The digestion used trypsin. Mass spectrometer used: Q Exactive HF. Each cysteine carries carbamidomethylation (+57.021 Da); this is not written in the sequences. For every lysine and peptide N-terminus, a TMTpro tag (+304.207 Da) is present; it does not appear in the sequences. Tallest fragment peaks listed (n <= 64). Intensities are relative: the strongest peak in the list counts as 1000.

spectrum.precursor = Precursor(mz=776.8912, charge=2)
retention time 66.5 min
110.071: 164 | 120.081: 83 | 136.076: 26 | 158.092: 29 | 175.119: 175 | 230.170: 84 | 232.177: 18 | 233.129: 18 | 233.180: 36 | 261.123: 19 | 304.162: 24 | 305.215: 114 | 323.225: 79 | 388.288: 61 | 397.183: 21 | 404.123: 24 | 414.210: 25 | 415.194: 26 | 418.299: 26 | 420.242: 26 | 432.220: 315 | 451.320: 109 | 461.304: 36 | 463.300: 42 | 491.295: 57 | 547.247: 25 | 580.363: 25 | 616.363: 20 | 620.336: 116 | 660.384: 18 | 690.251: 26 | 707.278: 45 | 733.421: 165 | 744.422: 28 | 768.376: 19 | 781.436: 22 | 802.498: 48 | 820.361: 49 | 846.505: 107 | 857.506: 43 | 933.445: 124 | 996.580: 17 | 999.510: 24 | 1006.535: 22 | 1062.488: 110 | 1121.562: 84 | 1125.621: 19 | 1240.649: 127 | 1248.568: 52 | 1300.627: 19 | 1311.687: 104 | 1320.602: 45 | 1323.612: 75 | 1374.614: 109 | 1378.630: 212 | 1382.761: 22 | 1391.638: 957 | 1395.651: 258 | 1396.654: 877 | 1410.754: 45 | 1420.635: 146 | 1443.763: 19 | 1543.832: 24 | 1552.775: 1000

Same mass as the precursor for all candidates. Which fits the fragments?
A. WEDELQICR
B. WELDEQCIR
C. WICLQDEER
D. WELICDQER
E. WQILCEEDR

WELICDQER, listed as D. Matching the b and y ions to the spectrum gives 5 for A, 7 for B, 4 for C, 14 for D and 3 for E.

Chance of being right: 99%
Fragment ions: y1-NH3 = 158.09; y1 = 175.12; y2 = 304.16; tag ion = 305.22; int. CDQ = 404.12; y3-H2O = 414.21; y3-NH3 = 415.19; y3 = 432.22; a1 = 463.30; b1 = 491.30; y4 = 547.25; b2 = 620.34; y5-NH3 = 690.25; y5 = 707.28; b3 = 733.42; precursor-NH3++ = 768.38; y6 = 820.36; b4 = 846.51; y7 = 933.45; b5 = 1006.54; y8 = 1062.49; b6 = 1121.56; precursor = 1552.78